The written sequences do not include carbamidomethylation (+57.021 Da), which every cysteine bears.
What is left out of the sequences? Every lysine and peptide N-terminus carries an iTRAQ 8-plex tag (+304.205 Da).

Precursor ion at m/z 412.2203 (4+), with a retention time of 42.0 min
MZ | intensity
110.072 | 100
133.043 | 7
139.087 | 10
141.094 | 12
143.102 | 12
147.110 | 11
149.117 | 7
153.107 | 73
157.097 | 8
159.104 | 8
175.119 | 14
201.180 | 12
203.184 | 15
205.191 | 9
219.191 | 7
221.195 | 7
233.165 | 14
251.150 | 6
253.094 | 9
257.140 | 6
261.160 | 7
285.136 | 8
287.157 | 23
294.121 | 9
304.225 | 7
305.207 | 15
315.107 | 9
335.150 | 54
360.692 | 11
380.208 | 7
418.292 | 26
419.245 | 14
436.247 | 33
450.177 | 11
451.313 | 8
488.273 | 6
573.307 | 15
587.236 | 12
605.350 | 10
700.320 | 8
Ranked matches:
1. MHFLILHN(deam)CR	99%
Mods: deamidation on N8 | Elemental formula: C66[13C]7H116N21[15N]O17S2 | Mass error: -0.9 ppm | Share of listed intensity explained: 54% | Measured neutral mass: 1644.852 Da
Annotated peaks: 175.119 y1, 335.150 y2, 450.177 y3, 587.236 y4, 294.121 y4²⁺, 700.320 y5, 436.247 b1, 573.307 b2, 287.157 b2²⁺, 360.692 b3²⁺, 233.165 internal FL-CO, 251.150 internal LH, 253.094 internal HN(deam), 257.140 internal HF-CO, 261.160 internal FL, 285.136 internal HF, 110.072 imm(H), 133.043 imm(C(cam))

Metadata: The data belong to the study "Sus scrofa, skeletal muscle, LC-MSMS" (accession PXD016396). The biological source of the sample is Sus scrofa domesticus. The protease here was trypsin. Instrument: Orbitrap Fusion; fragmentation: HCD.